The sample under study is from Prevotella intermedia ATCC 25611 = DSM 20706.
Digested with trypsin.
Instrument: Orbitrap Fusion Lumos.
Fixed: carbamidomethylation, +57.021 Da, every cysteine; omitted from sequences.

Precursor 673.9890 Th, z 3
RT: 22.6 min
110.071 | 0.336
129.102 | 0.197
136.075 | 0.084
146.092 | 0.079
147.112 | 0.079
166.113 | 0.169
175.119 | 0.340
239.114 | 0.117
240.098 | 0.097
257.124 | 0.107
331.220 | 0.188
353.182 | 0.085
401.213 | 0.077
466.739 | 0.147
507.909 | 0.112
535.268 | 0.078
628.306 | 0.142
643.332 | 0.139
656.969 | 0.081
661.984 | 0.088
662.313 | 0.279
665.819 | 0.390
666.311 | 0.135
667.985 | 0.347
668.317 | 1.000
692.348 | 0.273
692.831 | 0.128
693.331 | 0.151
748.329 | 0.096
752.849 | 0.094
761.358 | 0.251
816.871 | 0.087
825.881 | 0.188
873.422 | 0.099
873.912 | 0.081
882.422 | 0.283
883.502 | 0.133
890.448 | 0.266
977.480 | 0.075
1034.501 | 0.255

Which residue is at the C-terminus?
Arginine (R)

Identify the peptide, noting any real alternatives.
QQLEHEWHHSVYDRR
Reliability: 99%

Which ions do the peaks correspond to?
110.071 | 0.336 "imm(H)"
129.102 | 0.197 "none"
136.075 | 0.084 "imm(Y)"
146.092 | 0.079 "none"
147.112 | 0.079 "none"
166.113 | 0.169 "y2^2"
175.119 | 0.340 "y1"
239.114 | 0.117 "b2-H2O"
240.098 | 0.097 "b2-NH3"
257.124 | 0.107 "b2"
331.220 | 0.188 "y2"
353.182 | 0.085 "b3-NH3"
401.213 | 0.077 "none"
466.739 | 0.147 "y7^2"
507.909 | 0.112 "none"
535.268 | 0.078 "y8^2"
628.306 | 0.142 "y9^2"
643.332 | 0.139 "none"
656.969 | 0.081 "none"
661.984 | 0.088 "none"
662.313 | 0.279 "none"
665.819 | 0.390 "none"
666.311 | 0.135 "none"
667.985 | 0.347 "parent-H2O^3"
668.317 | 1.000 "parent-NH3^3"
692.348 | 0.273 "none"
692.831 | 0.128 "y10^2"
693.331 | 0.151 "y10^2 isotope"
748.329 | 0.096 "b6-NH3"
752.849 | 0.094 "y11-NH3^2"
761.358 | 0.251 "y11^2"
816.871 | 0.087 "y12-H2O^2"
825.881 | 0.188 "y12^2"
873.422 | 0.099 "y13-H2O^2"
873.912 | 0.081 "y13-NH3^2"
882.422 | 0.283 "y13^2"
883.502 | 0.133 "none"
890.448 | 0.266 "none"
977.480 | 0.075 "none"
1034.501 | 0.255 "none"
Looks chimeric with: QWGSPTPGHPER, 2+, precursor 674.82. Ions: 401.213 y3, 692.348 y6, 890.448 y8, 977.480 y9, 1034.501 y10